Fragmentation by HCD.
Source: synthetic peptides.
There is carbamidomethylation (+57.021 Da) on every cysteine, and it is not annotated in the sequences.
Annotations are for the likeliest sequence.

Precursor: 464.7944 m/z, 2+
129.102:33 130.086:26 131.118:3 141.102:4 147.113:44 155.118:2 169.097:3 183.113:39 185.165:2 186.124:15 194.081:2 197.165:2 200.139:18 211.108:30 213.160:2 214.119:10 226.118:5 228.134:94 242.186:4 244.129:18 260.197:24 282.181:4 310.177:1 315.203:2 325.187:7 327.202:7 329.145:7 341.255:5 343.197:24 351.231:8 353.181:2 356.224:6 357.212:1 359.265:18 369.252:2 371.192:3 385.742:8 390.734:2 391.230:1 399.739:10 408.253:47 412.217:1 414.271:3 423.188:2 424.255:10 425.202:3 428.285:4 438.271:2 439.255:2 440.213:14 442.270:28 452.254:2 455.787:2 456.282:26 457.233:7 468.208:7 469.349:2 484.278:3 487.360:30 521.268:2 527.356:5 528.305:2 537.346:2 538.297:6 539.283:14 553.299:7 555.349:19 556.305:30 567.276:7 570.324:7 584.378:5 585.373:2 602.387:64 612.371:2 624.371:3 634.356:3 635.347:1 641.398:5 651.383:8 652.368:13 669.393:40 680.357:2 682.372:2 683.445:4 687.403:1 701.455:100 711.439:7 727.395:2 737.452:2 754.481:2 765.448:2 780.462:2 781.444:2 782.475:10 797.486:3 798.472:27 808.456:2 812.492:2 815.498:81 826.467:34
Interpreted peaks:
m/z 129.102: y1-H2O
m/z 130.086: y1-NH3
m/z 147.113: y1
m/z 185.165: int. VI-CO
m/z 186.124: int. NV-CO
m/z 200.139: a2
m/z 211.108: b2-NH3
m/z 213.160: int. VI
m/z 214.119: int. NV
m/z 228.134: b2
m/z 242.186: y2-H2O
m/z 244.129: int. DK
m/z 260.197: y2
m/z 310.177: b3-NH3
m/z 327.202: b3
m/z 329.145: int. NVD
m/z 341.255: y3-H2O
m/z 343.197: int. VDK
m/z 351.231: y6++
m/z 359.265: y3
m/z 399.739: y7-NH3++
m/z 408.253: y7++
m/z 425.202: b4-NH3
m/z 455.787: parent-H2O++
m/z 456.282: parent-NH3++
m/z 469.349: y4-H2O
m/z 487.360: y4
m/z 553.299: b5-NH3
m/z 570.324: b5
m/z 584.378: y5-H2O
m/z 602.387: y5
m/z 641.398: a6
m/z 651.383: b6-H2O
m/z 652.368: b6-NH3
m/z 669.393: b6
m/z 683.445: y6-H2O
m/z 701.455: y6
m/z 754.481: a7
m/z 765.448: b7-NH3
m/z 782.475: b7
m/z 797.486: y7-H2O
m/z 798.472: y7-NH3
m/z 815.498: y7
Proposed peptide: LNVDKVIK [confident, 99%]
Modifications: none; Intensity explained: 73%; Bonds covered: 7 of 7; Observed mass: 927.574 Da; Residues whose order the peaks leave open: none